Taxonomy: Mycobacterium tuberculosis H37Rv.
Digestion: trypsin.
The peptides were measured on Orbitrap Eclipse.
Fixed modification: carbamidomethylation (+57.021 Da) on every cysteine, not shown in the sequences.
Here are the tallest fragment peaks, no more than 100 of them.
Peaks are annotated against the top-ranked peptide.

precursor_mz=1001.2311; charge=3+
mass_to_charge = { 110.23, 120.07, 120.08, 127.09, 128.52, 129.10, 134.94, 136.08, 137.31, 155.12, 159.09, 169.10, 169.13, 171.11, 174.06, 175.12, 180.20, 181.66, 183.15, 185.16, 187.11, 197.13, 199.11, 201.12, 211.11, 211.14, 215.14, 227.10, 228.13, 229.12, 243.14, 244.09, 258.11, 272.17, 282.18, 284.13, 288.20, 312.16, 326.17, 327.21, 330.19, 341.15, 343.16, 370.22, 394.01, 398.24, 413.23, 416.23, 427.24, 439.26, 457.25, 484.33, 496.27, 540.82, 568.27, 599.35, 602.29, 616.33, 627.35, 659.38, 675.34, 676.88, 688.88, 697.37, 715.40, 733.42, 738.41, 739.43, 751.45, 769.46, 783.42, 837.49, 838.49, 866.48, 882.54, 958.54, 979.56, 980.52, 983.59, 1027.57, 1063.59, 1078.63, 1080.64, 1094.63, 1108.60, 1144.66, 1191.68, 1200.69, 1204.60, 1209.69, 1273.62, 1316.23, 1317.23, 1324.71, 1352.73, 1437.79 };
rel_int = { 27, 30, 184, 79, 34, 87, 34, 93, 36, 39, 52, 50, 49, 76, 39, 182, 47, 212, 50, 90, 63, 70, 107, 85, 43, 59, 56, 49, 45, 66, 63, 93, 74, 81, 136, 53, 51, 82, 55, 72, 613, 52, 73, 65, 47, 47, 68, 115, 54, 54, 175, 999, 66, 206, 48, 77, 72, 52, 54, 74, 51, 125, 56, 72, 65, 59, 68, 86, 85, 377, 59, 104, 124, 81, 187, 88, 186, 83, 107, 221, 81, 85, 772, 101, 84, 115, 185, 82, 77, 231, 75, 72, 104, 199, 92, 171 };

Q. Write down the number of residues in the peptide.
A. The peptide has 28 residues.

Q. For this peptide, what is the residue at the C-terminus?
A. Arginine, i.e. R.

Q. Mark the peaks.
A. {"y1 +R": 175.12, "y2 +L": 288.20, "y4 +PV": 484.33, "y5 +D": 599.35, "y7 +GL": 769.46, "y8 +I": 882.54, "y9 +T": 983.59, "y10 +P": 1080.64, "y10^2+": 540.82, "y11 +E": 1209.69, "y12 +D": 1324.71, "y13 +L": 1437.79, "y20^2+": 1094.63, "y22^2+ +LV": 1200.69, "y24^2+ +CA": 1316.23, "b2 +VS": 187.11, "b6": 602.29, "b10": 1027.57, "b13 +PDL": 1352.73, "b13^2+": 676.88, "b14^2+ +L": 733.42, "y7-18": 751.45, "y11-18": 1191.68, "y18-17^2+": 979.56, "b2-18": 169.10, "b3-18": 282.18, "b7-18": 697.37, "b21-17^2+": 1108.60, "internal-PV-28": 169.13, "internal-IG": 171.11, "internal-PV": 197.13, "internal-PT": 199.11, "internal-SL": 201.12, "internal-TI": 215.14, "internal-EP": 227.10, "internal-DL": 229.12, "internal-DPV": 312.16, "internal-PDL": 326.17, "internal-PDLL": 439.26}

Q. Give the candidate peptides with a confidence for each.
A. VSLACALVGRPDLLVLDEPTIGLDPVLR
Conf.: 99%

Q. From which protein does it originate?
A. Probable conserved ATP-binding protein ABC transporter (Rv1687c, O33189), residues 151 to 178.